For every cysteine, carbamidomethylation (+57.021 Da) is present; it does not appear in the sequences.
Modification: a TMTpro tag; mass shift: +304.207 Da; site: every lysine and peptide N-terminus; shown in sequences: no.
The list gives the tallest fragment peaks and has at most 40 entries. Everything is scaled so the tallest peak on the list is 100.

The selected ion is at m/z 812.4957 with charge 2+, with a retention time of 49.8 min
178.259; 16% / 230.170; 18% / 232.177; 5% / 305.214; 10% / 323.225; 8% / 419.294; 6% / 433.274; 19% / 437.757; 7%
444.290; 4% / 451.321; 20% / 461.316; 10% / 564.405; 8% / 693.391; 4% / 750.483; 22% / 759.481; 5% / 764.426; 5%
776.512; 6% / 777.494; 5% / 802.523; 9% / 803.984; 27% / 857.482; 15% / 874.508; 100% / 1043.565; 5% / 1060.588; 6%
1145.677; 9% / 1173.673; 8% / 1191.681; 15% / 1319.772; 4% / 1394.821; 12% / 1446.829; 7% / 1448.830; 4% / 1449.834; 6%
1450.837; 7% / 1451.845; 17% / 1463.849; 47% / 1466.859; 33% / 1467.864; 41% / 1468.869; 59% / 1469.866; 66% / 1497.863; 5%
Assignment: RVAQDWLK, 0.99
Formula: C62[13C]14H124N16[15N]4O18 | Precursor error: +0.9 ppm | Intensity explained: 37% | Bond coverage: 5 of 7 | Taxon: Mus musculus | Neutral mass: 1622.977 Da | Residues whose order the peaks leave open: V2-Q4
Assignments: {"whole tag": 305.21, "b5++": 437.76, "y1": 451.32, "b1": 461.32, "y2": 564.41, "y3": 750.48, "b4": 759.48, "prec-NH3++": 803.98, "b5-NH3": 857.48, "b5": 874.51, "b6-NH3": 1043.57, "b6": 1060.59, "a7": 1145.68, "b7": 1173.67}

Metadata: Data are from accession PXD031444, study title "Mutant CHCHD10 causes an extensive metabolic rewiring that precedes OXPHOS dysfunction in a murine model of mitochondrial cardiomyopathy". The analysed material came from Mus musculus. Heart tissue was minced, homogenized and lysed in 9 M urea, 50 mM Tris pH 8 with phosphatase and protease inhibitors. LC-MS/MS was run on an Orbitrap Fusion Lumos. Experimental condition: material: heart. Protease for the digest: trypsin. Mass spectrometer Orbitrap Fusion Lumos, fragmentation HCD.